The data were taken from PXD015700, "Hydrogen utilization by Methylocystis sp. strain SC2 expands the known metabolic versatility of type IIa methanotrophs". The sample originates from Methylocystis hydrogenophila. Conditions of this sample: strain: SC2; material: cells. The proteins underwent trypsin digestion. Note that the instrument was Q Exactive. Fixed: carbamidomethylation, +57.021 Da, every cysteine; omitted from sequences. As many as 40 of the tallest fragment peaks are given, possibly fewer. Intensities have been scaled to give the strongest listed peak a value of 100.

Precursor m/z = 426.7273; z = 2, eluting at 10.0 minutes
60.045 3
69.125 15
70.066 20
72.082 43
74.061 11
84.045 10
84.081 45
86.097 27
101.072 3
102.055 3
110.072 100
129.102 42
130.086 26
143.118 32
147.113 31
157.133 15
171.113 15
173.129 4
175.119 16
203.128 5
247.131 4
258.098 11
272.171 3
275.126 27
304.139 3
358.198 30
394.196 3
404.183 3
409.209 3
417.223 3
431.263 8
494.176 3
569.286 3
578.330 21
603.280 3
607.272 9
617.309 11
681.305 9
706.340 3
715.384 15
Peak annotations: 147.113 y1 +K, 431.263 y5, 578.330 y6 +F, 715.384 y7 +H, 358.198 y7 2+, 275.126 b2 +HH, 607.272 b6, 304.139 b6 2+, 706.340 b7 +V, 129.102 y1-H2O, 130.086 y1-NH3, 404.183 b3-H2O, 247.131 a2, 394.196 a3, 72.082 immonium V, 84.081 immonium K-NH3, 110.072 immonium H
Likeliest peptide: HHFGAGVK
Confidence in the match: confident, 99%
Modified residues: none; Explained intensity: 65%; Bonds covered: 5 of 7; Protein: Corrinoid adenosyltransferase (cobO, A0ABX6EL51); Precursor neutral mass: 851.440 Da; Order not fixed by the main ion series: G4-G6